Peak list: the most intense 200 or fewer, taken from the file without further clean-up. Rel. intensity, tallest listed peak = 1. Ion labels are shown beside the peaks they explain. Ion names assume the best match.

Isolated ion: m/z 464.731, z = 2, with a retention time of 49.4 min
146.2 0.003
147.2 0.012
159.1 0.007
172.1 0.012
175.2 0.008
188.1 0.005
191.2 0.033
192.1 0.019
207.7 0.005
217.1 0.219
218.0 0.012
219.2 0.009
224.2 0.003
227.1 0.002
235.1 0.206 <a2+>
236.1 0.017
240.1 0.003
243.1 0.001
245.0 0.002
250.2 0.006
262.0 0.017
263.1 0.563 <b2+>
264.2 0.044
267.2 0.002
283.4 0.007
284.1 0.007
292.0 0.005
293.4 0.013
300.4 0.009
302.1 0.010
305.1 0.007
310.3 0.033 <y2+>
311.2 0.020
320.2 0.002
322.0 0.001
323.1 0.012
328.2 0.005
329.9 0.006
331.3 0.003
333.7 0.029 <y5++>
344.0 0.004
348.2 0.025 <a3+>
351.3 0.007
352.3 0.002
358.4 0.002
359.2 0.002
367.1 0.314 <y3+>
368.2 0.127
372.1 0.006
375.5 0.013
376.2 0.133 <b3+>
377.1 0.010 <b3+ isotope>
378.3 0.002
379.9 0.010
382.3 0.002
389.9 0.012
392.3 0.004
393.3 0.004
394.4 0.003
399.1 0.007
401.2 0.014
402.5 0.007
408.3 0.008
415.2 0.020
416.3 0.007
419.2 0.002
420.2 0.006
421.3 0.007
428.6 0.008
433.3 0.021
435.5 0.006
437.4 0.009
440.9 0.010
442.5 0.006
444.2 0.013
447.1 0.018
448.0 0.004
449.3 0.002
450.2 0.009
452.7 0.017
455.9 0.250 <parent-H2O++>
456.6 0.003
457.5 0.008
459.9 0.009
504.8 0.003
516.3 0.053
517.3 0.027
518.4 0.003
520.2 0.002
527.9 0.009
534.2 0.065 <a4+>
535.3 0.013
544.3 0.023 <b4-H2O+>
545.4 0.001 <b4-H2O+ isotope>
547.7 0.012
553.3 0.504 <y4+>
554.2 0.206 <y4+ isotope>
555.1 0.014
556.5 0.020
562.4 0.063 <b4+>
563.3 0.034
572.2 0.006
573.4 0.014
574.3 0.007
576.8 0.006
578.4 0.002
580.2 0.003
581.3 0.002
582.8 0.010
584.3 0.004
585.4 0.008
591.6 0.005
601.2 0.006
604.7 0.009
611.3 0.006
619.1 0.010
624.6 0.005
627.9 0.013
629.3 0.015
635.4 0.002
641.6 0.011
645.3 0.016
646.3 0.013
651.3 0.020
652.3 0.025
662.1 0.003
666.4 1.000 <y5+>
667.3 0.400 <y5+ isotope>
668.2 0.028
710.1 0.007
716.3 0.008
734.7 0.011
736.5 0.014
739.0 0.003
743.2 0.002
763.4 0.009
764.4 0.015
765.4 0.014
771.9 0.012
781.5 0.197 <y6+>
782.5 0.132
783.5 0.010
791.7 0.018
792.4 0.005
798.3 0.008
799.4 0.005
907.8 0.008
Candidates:
#1 FDLWGYK (0.99)
Modified residues: none
Formula: C47H61N9O11
Explained intensity: 70%
Protein: Uncharacterized protein (ACA1_203710, L8GTS0)
Residues whose order the peaks leave open: Y6-K7

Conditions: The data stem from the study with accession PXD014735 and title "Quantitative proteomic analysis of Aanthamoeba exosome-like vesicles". The sample was prepared from Acanthamoeba castellanii. The sample: strain: ATCC 30010; material: extracellular vesicles from culture supernatant; medium: PYG medium (proteose peptone yeast extract glucose); extract: exosome-like vesicle protein, trypsin digest, desalted. Proteins were proteolysed with trypsin. These are CID spectra acquired on LTQ Orbitrap. Fragment tolerance: 0.5 m/z.